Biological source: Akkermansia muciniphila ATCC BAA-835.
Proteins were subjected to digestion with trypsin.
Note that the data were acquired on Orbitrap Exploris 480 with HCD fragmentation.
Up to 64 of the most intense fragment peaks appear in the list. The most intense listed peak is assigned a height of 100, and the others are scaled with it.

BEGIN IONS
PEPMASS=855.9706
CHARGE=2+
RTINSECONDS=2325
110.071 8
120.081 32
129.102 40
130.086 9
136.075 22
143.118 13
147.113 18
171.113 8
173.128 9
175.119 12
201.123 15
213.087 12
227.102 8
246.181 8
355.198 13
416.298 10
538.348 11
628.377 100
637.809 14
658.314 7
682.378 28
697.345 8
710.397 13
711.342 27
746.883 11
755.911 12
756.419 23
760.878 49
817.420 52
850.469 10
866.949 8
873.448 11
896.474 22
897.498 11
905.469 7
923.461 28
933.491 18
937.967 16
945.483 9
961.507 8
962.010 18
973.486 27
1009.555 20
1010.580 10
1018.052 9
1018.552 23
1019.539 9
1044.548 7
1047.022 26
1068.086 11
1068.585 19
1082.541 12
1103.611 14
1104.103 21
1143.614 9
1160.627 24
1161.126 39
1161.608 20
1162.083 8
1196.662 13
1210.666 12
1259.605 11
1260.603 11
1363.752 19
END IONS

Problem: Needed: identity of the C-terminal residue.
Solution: Arginine, written R.

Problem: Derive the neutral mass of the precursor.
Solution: The expression (m/z − 1.00728) × 2 evaluates to 1709.927 Da.

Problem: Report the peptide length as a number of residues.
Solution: Number of residues: 14.

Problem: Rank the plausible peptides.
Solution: SLFPEKLWGDLHLR
ID confidence: firm

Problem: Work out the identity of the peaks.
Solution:
* 120.081 = imm F
* 682.378 = y11^2
* 896.474 = y7
* 1009.555 = y8
* 1363.752 = y11
* 201.123 = b2
* 710.397 = y6
* 755.911 = y12^2
* 175.119 = y1
* 538.348 = y4
* 173.128 = a2
* 110.071 = imm H

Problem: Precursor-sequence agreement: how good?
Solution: That is an error of +0.8 ppm, since the calculated m/z is 855.9699.

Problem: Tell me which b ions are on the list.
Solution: b2.

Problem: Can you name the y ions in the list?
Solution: y1, y4, y6, y7, y8, y11 and y12.

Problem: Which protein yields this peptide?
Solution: Endonuclease III (nth, B2UP17), residues 166 to 179.